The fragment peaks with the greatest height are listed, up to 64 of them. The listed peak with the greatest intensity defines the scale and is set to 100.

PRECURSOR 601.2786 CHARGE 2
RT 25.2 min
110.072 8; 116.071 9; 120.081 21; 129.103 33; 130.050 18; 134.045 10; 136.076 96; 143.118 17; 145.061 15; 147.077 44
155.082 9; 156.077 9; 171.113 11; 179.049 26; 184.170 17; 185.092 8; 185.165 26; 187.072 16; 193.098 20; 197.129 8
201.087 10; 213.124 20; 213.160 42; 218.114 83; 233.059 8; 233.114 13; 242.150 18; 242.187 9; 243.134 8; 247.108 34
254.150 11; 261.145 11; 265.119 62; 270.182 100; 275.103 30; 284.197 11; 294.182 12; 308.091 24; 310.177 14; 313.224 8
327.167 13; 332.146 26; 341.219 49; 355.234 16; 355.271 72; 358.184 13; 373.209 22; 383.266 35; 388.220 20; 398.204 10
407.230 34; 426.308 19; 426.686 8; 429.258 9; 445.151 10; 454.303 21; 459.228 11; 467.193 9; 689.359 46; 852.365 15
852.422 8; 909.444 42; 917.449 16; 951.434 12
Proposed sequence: EYGYSNRVVD, 0.99
Formula: C52H76N14O19; Error: +1.3 ppm; Explained intensity: 24%; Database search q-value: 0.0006
Peaks accounted for:
  134.045 y1
  233.114 y2
  689.359 y6
  852.422 y7
  909.444 y8
  275.103 b2-H2O
  852.365 b7-H2O
  426.686 b7-H2O 2+
  951.434 b8-H2O
  265.119 a2
  358.184 internal-SNR
  136.076 imm. Y

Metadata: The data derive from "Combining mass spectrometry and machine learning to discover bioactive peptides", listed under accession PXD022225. The sample derives from Mus musculus. Digestion enzyme: none used. The spectra were recorded with HCD fragmentation.